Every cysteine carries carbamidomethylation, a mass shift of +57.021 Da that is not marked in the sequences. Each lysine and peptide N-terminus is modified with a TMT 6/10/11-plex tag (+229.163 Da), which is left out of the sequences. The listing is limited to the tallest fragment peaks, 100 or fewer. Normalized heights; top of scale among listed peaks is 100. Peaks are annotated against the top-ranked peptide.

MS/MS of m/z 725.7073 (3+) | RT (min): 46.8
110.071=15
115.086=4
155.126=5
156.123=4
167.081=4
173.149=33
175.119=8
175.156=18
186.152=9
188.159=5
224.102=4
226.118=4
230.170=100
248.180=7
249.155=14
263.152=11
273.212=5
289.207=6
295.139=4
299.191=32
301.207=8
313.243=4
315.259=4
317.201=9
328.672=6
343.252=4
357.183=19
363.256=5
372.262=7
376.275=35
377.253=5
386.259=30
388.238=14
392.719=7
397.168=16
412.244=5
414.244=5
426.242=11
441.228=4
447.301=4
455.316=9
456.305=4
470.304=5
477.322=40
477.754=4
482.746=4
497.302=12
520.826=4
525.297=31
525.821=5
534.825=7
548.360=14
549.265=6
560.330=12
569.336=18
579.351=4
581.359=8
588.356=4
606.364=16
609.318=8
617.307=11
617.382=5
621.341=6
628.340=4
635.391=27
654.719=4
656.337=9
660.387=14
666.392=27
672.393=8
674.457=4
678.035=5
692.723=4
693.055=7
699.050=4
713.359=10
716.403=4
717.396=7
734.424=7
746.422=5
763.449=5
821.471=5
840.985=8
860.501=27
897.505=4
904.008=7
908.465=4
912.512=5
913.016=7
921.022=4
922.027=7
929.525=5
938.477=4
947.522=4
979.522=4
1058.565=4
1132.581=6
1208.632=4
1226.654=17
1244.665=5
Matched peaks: tag ion 230.170, y1 376.275, b3-H3PO4(2+) 377.253, b1 397.168, b3(2+) 426.242, y2 477.322, b6-H3PO4(2+) 525.821, y3 548.360, b7-H3PO4(2+) 609.318, y4-H2O 617.382, y4 635.391, y5-NH3 746.422, y5 763.449, y12-H3PO4(2+) 840.985, y6 860.501, y7-H3PO4 929.525, y8-H3PO4 1058.565, y10-H3PO4 1226.654
Sequence: S[Phospho]PKPAES[Phospho]PQSATK (confidence 99%)
Modified residues: phosphorylation on S1 and phosphorylation on S7; Molecular formula: C80[13C]12H156N19[15N]3O33P2; Theoretical neutral mass: 2174.0994 Da; Mass error: +0.3 ppm; Matched intensity: 33%; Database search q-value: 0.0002; From protein: Zinc finger protein 318 (ZNF318, Q5VUA4); Protein positions: 1037-1049; Organism: Homo sapiens; Order taken from the database: P2-K3, P4-S7

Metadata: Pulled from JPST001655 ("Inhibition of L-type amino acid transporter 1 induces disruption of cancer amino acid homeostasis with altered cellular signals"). Sampled organism(s): Homo sapiens. Sample conditions: material: biliary tract cancer cells; strain: KKU-100; time: 15 min; extract: Fe(III)-IMAC phosphopeptide enrichment. Enzyme: trypsin. The experiment used Q Exactive as its mass spectrometer.